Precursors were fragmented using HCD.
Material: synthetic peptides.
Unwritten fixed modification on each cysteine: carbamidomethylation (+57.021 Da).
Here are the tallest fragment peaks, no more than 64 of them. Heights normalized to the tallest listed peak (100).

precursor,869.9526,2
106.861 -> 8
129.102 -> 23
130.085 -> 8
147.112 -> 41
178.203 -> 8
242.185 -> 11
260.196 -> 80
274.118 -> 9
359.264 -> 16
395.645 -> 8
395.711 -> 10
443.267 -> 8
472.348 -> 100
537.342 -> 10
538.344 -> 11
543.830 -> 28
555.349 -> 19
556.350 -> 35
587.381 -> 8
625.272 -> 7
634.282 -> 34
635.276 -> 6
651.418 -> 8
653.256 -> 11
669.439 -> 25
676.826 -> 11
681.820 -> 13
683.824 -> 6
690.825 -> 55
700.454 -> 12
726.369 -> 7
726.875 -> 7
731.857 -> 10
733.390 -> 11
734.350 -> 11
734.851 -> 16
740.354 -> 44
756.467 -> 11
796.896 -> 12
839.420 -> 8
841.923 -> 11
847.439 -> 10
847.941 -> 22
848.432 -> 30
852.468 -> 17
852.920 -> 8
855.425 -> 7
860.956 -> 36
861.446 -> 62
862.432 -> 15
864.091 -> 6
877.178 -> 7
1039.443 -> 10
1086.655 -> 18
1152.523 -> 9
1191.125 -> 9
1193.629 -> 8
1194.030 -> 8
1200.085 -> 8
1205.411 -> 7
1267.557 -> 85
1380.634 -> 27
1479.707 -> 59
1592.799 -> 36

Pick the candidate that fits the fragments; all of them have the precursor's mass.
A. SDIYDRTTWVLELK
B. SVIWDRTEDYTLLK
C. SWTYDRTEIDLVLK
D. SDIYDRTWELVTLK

Choose C, SWTYDRTEIDLVLK. Matched b and y ions per candidate: 6 for A, 7 for B, 21 for C and 6 for D.

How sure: confident
Annotated peaks: y1 147.112; y2 260.196; y3 359.264; y4 472.348; y5 587.381; y6 700.454; y9 1086.655; y9²⁺ 543.830; y12²⁺ 733.390; b2 274.118; b5 653.256; b8 1039.443; b9 1152.523; b10 1267.557; b10²⁺ 634.282; b11 1380.634; b11²⁺ 690.825; b12 1479.707; b12²⁺ 740.354; b13 1592.799; b13²⁺ 796.896; y1-H2O 129.102; y1-NH3 130.085; y2-H2O 242.185; b10-H2O²⁺ 625.272; b11-H2O²⁺ 681.820; b12-NH3²⁺ 731.857; parent-H2O²⁺ 860.956; parent-NH3²⁺ 861.446